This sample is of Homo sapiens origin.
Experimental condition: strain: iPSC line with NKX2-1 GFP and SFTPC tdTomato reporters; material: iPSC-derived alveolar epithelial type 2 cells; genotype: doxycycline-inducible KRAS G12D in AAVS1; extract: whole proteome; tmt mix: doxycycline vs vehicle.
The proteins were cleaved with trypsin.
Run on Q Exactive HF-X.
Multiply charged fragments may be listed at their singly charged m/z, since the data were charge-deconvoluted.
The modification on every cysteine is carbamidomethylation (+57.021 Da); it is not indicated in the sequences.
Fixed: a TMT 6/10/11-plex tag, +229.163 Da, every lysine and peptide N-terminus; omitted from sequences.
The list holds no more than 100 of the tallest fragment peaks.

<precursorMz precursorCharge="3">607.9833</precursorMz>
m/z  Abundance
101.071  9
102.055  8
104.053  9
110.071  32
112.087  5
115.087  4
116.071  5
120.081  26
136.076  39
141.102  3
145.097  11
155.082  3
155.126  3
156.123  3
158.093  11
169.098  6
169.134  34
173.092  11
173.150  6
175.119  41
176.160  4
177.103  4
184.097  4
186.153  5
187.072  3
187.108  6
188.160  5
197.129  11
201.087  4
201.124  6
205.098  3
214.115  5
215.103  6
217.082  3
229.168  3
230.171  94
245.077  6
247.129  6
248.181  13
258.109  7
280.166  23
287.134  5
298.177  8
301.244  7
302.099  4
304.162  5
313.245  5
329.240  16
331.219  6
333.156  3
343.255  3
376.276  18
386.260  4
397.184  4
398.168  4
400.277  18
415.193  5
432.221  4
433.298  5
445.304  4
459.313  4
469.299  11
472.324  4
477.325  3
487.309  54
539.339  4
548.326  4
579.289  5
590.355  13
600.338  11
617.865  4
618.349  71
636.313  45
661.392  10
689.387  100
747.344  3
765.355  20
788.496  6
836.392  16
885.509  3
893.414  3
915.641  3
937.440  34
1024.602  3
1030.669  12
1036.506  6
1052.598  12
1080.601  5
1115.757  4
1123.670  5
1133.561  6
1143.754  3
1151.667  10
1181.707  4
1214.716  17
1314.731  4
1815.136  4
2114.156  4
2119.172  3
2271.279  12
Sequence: VASMAPVTAEGFQER 0.99
Modified residues: only the fixed ones | Chemical formula: C76[13C]4H129N20[15N]O25S | Calculated mass: 1820.9294 Da | Bonds covered: 14 of 14 | From protein: Cytoplasmic 60S subunit biogenesis factor ZNF622 (ZNF622, Q969S3) | Taxon: Homo sapiens | Measured neutral mass: 1820.928 Da | Order not fixed by the main ion series: none
Matched peaks:
- 175.119: y1
- 304.162: y2
- 432.221: y3
- 579.289: y4
- 636.313: y5
- 765.355: y6
- 836.392: y7
- 937.440: y8
- 1036.506: y9
- 1133.561: y10
- 329.240: b1
- 400.277: b2
- 487.309: b3
- 618.349: b4
- 689.387: b5
- 885.509: b7
- 158.093: y1-NH3
- 287.134: y2-NH3
- 415.193: y3-NH3
- 469.299: b3-H2O
- 600.338: b4-H2O
- 301.244: a1
- 459.313: a3
- 590.355: a4
- 661.392: a5
- 141.102: int(AP-CO)
- 145.097: int(TA-CO)
- 155.082: int(TA-H2O)
- 169.098: int(AP)
- 169.134: int(PV-CO)
- 173.092: int(TA)
- 177.103: int(GF-CO)
- 187.072: int(EG)
- 197.129: int(PV)
- 201.087: int(AE)
- 201.124: int(VT)
- 205.098: int(GF)
- 258.109: int(QE)
- 280.166: int(PVT-H2O)
- 298.177: int(PVT)
- 333.156: int(GFQ)
- 101.071: imm Q
- 102.055: imm E
- 104.053: imm M
- 112.087: imm R-NH3
- 120.081: imm F
- 230.171: intact tag